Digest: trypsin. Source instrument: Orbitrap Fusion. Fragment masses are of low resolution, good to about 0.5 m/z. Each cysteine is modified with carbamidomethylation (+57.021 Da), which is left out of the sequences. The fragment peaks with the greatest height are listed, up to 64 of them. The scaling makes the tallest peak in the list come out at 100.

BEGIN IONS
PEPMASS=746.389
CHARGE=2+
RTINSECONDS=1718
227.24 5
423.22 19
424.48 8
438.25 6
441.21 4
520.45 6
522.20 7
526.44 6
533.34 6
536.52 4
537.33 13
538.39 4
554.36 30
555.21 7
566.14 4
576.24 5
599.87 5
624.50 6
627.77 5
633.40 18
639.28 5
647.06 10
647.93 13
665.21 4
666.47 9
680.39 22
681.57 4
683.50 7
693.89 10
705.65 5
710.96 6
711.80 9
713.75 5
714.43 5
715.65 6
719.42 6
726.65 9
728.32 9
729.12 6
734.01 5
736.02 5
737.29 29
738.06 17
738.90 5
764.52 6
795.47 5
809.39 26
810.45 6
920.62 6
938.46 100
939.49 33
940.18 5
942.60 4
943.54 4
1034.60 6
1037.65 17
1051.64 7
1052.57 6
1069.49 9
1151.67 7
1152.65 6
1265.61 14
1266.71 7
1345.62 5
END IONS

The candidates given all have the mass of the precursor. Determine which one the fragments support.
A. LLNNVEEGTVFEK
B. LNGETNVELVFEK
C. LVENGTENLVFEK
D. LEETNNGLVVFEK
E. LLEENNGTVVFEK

LLNNVEEGTVFEK, candidate A. Matched b and y fragment ions: 15 for A, 6 for B, 5 for C, 5 for D and 8 for E.

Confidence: 0.99
What each peak is:
b2	227.24
y3	423.22
b4-NH3	438.25
y4	522.20
a5	526.44
b5-NH3	537.33
b5-NH3 13C	538.39
b5	554.36
b5 13C	555.21
y11^2	633.40
b6-NH3	666.47
y6	680.39
y6 13C	681.57
b6	683.50
prec-H2O^2	737.29
b7-NH3	795.47
y7	809.39
y7 13C	810.45
y8	938.46
y8 13C	939.49
a9	942.60
y9	1037.65
b10-H2O	1051.64
b10	1069.49
y10	1151.67
y10 13C	1152.65
y11	1265.61
y11 13C	1266.71
b12	1345.62